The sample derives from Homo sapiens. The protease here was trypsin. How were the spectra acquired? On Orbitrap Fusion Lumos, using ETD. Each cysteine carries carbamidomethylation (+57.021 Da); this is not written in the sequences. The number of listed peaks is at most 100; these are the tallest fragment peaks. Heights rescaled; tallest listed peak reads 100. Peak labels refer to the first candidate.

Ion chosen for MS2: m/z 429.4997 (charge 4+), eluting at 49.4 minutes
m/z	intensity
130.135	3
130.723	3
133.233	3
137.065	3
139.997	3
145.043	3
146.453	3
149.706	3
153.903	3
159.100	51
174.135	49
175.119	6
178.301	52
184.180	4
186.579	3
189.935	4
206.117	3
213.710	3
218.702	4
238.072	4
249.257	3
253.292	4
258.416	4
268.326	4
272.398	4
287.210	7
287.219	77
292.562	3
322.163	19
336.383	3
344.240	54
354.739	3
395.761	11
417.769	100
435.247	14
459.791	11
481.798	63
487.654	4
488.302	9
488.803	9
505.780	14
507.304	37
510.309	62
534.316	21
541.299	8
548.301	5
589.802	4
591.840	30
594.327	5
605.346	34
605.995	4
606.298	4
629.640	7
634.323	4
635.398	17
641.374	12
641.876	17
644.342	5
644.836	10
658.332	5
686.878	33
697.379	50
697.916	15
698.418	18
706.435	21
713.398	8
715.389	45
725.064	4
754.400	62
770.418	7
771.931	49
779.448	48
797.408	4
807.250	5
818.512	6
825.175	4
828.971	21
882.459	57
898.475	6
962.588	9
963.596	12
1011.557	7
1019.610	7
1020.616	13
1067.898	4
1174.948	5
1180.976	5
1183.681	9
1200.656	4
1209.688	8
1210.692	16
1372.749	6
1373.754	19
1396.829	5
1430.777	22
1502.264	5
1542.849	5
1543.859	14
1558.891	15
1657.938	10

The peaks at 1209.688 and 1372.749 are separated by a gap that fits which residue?
The residue matching the gap of 163.061 is tyrosine (Y), residue mass 163.063.

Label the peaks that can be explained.
y1 +R = 175.119, y5 = 713.398, y6 +G = 770.418, y7 +Q = 898.475, z1 +R = 159.100, z2 +Y = 322.163, z3 +I = 435.247, z4 +V = 534.316, z5 +Y = 697.379, z6 +G = 754.400, z7 +Q = 882.459, z8^2 +K = 505.780, z9^2 +A = 541.299, z10 +K = 1209.688, z10^2 = 605.346, z11 +Y = 1372.749, z11^2 = 686.878, z12^2 +G = 715.389, z13 +L = 1542.849, z13^2 = 771.931, c1 +R = 174.135, c2 +L = 287.219, c3 +G = 344.240, c4 +Y = 507.304, c5 +K = 635.398, c6 +A = 706.435, c7^2 +K = 417.769, c8 +Q = 962.588, c8^2 = 481.798, c9 +G = 1019.610, c9^2 = 510.309, c10^2 +Y = 591.840, c11^2 +V = 641.374, c12^2 +I = 697.916, c13^2 +Y = 779.448, z8+H = 1011.557, z10+H = 1210.692, z11+H = 1373.754, z12+H = 1430.777, z13+H = 1543.859, c11^2 iso1 = 641.876, c12^2 iso1 = 698.418

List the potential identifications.
RLGYKAKQGYVIYR
Confidence: 0.99

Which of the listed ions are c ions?
c1, c2, c3, c4, c5, c6, c7, c8, c9, c10, c11, c12 and c13.

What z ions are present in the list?
z1, z2, z3, z4, z5, z6, z7, z8, z9, z10, z11, z12 and z13.

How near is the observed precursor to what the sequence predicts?
Theory gives m/z 429.4992; the error is then +1.1 ppm.